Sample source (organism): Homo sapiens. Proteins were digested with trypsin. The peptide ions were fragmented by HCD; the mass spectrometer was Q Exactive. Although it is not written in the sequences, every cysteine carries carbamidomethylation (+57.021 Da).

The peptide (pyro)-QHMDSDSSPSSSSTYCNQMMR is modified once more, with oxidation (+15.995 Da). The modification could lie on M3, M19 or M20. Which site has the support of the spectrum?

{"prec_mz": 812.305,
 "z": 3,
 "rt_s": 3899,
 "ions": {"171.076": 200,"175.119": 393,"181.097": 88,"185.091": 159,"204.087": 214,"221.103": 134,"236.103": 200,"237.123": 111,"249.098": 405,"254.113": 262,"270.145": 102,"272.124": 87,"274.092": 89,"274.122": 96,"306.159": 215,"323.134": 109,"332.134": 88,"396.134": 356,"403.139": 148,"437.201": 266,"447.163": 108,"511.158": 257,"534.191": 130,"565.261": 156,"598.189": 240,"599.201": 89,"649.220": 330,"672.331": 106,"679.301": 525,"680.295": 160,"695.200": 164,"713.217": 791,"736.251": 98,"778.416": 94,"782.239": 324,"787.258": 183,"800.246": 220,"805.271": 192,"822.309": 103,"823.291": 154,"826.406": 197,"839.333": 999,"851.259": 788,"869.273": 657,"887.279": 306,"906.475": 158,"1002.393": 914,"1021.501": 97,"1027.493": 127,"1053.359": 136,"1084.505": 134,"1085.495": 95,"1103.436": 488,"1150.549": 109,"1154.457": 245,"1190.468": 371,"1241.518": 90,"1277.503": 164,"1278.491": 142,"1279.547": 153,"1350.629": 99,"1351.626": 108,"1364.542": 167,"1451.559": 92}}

Position of the modification: M3. Written out: (pyro)-QHM(ox)DSDSSPSSSSTYCNQMMR. A fit to b6 at 713.217, y6 at 839.333 and y7 at 1002.393 is obtained with M3 and not with M19. The modification must be on M3, not on M20, to fit b6 at 713.217, y6 at 839.333 and y7 at 1002.393.

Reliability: 99%
Explained peaks:
175.119	y1
306.159	y2
437.201	y3
565.261	y4
679.301	y5
839.333	y6
1002.393	y7
1103.436	y8
1190.468	y9
1277.503	y10
1364.542	y11
1451.559	y12
249.098	b2
396.134	b3
511.158	b4
598.189	b5
713.217	b6
800.246	b7
887.279	b8
822.309	y6-NH3
332.134	b3-CH4SO
447.163	b4-CH4SO
534.191	b5-CH4SO
649.220	b6-CH4SO
695.200	b6-H2O
736.251	b7-CH4SO
782.239	b7-H2O
869.273	b8-H2O
1053.359	b10-H2O
221.103	a2
185.091	SP internal
254.113	SSP-H2O internal
272.124	SSP internal
403.139	CNQ internal